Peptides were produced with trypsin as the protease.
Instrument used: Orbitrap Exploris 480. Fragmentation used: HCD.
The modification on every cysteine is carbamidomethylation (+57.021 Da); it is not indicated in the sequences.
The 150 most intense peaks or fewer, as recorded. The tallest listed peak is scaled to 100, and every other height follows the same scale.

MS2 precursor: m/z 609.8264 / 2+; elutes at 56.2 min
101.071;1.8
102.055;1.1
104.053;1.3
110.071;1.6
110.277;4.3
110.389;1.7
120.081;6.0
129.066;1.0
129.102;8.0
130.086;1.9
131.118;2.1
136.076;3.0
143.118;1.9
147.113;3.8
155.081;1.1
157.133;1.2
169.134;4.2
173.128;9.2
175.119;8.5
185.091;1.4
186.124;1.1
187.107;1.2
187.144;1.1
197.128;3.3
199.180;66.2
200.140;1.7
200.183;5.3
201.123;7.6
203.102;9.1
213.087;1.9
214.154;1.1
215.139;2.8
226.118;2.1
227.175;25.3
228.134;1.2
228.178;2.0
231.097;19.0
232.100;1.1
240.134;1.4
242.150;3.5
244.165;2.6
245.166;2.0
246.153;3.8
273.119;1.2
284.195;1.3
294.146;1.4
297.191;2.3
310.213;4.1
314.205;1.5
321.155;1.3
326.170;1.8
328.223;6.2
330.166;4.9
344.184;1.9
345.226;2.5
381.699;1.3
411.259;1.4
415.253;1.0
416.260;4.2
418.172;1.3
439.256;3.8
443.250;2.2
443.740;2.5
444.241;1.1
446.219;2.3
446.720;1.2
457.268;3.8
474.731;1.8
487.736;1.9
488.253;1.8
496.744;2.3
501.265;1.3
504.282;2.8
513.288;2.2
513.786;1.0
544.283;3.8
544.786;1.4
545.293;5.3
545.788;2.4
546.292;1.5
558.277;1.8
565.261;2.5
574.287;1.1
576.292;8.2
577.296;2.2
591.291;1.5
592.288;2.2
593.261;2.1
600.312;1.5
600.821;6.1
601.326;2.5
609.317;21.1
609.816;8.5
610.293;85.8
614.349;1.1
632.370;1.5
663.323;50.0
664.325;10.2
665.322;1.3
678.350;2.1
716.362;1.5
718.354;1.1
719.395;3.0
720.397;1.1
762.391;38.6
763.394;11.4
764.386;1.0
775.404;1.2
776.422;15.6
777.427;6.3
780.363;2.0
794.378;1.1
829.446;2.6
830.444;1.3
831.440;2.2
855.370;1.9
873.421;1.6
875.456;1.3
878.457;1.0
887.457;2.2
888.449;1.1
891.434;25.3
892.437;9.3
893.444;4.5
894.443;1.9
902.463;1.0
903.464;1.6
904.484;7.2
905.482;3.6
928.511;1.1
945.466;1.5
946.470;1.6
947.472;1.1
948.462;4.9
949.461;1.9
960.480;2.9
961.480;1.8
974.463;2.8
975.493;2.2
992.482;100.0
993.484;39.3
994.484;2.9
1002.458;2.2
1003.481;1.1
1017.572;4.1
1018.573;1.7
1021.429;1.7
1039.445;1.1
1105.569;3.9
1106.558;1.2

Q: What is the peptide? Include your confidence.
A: LITEVSCAVAR (high)

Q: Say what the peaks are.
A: 175.119 y1, 246.153 y2, 345.226 y3, 416.260 y4, 576.292 y5, 663.323 y6, 762.391 y7, 381.699 y7(2+), 891.434 y8, 446.219 y8(2+), 992.482 y9, 496.744 y9(2+), 1105.569 y10, 227.175 b2, 328.223 b3, 457.268 b4, 873.421 y8-18, 974.463 y9-18, 487.736 y9-18(2+), 544.283 y10-18(2+), 310.213 b3-18, 439.256 b4-18, 199.180 a2, 600.821 precursor-18(2+), 187.107 internal VS, 187.144 internal IT-28, 197.128 internal IT-18, 203.102 internal TE-28, 213.087 internal TE-18, 215.139 internal IT, 231.097 internal TE, 242.150 internal AVA, 326.170 internal ITE-18, 330.166 internal TEV, 344.184 internal ITE, 418.172 internal VSCA, 443.250 internal ITEV, 102.055 E immonium, 200.183 a2 M+1, 228.178 b2 M+1, 232.100 internal TE M+1, 446.720 y8(2+) M+1, 544.786 y10-18(2+) M+1, 577.296 y5 M+1, 601.326 precursor-18(2+) M+1, 664.325 y6 M+1, 763.394 y7 M+1, 892.437 y8 M+1, 893.444 y8 M+2, 894.443 y8 M+3, 993.484 y9 M+1, 994.484 y9 M+2
Probably mixed in: VVEHECTPSILGM[Oxidation]VDK, charge 3, m/z 610.63; its peaks: 147.113 y1, 565.261 y5, 678.350 y6, 855.370 b7, 1039.445 b9